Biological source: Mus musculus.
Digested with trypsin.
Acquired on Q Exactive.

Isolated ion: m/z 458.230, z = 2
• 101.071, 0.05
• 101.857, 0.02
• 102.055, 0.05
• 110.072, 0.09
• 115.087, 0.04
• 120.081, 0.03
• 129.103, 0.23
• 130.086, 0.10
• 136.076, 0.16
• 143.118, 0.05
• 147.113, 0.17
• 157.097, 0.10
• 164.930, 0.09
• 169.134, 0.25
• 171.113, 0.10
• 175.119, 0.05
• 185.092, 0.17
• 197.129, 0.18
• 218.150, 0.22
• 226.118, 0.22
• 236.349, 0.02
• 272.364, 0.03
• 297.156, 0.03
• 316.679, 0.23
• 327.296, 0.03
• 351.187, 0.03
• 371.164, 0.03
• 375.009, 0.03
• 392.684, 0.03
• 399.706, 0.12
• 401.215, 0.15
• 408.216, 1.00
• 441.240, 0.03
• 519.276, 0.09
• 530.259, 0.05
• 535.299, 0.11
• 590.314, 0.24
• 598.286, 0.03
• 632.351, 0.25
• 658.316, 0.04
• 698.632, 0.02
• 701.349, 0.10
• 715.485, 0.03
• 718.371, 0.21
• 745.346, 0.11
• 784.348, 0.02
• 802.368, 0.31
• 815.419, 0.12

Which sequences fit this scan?
1. LGSQEPER, almost certain

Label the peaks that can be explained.
y7 (802.368), y3 (401.215), y6 (745.346), b2 (171.113), imm(Q) (101.071), imm(E) (102.055), a2 (143.118), y1 (175.119), y4 (530.259), y5 (658.316), y7-H2O++ (392.684)